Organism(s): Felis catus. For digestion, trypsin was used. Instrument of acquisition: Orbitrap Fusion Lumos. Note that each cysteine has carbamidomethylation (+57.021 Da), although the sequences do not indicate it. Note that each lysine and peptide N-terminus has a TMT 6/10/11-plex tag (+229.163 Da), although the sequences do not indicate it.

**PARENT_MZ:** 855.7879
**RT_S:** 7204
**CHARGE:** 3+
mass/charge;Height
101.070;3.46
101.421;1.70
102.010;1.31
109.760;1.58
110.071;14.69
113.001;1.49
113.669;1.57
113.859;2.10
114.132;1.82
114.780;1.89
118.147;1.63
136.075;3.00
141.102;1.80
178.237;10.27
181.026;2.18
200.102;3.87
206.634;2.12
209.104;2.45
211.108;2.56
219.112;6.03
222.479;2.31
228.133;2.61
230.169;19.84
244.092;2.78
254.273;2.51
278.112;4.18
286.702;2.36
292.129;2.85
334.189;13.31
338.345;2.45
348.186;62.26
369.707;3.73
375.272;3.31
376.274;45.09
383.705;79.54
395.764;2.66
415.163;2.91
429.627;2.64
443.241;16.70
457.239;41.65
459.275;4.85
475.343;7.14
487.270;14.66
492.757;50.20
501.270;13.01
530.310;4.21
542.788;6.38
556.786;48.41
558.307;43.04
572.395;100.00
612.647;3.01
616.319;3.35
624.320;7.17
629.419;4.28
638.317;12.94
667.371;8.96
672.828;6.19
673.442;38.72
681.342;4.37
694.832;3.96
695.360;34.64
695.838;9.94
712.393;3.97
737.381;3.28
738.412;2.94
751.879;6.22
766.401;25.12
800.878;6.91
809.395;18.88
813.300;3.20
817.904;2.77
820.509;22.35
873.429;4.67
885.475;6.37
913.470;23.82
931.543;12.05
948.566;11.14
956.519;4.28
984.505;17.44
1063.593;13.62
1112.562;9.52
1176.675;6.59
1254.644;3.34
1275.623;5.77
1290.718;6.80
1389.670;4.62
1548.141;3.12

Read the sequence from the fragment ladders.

The precursor at m/z 855.7879, charge 3+, has a neutral mass of 2564.342 Da.

The y series is read from the C-terminus and starts from water plus a proton (19.018):
y1 376.274: +357.256 = K(+229.16)
y2 475.343: +99.069 = V
y3 572.395: +97.052 = P
y4 673.442: +101.047 = T
y5 820.509: +147.067 = F
y6 948.566: +128.057 = Q
y7 1063.593: +115.027 = D
y8 1176.675: +113.082 = L/I
y9 1290.718: +114.043 = N
How far from the last y ion to MH+? 1274.63 = a gap, left open

From a start of one proton (1.007), the b ions read from the N-terminal end:
b? 487.270: +486.263 = tentatively A + W, or C(+57.02) + P, or E + Q, after taking off the terminal +229.16, order unknown
b? 558.307: +71.037 = A
b? 695.360: +137.053 = H
b? 766.401: +71.041 = A
b? 913.470: +147.069 = F
b? 984.505: +71.035 = A
b? 1112.562: +128.057 = Q
b? 1275.623: +163.061 = Y
b? 1389.670: +114.047 = N

What the steps support is (486.263 Da)AHAFAQYNLDQFTPVK; they leave the rest open. L = Leu or Ile.

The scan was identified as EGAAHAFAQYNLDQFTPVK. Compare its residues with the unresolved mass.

[TMT6plex]-EGA accounts for the 486.263 gap (calc. 486.264).
Its calculated mass is 2564.343 Da, and the precursor gives 2564.342.

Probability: 98%
Peak assignments: Q immonium at 101.070, H immonium at 110.071, Y immonium at 136.075, internal AQ at 200.102, internal AH at 209.104, internal AF at 219.112, internal NL at 228.133, cleaved tag at 230.169, internal DQ at 244.092, internal YN at 278.112, y3²⁺ at 286.702, internal QY at 292.129, b5²⁺ at 348.186, y1 at 376.274, b6²⁺ at 383.705, b7²⁺ at 457.239, a3 at 459.275, y2 at 475.343, b3 at 487.270, b8²⁺ at 492.757, a4 at 530.310, b9²⁺ at 556.786, b4 at 558.307, y3 at 572.395, b10²⁺ at 638.317, a5 at 667.371, y4 at 673.442, b5 at 695.360, a6 at 738.412, b12²⁺ at 751.879, b6 at 766.401, b13-NH3²⁺ at 800.878, b13²⁺ at 809.395, y5 at 820.509, b14²⁺ at 873.429, a7 at 885.475, b7 at 913.470, y6-NH3 at 931.543, y6 at 948.566, b8 at 984.505, y7 at 1063.593, b9 at 1112.562, y8 at 1176.675, b10 at 1275.623, y9 at 1290.718, b11 at 1389.670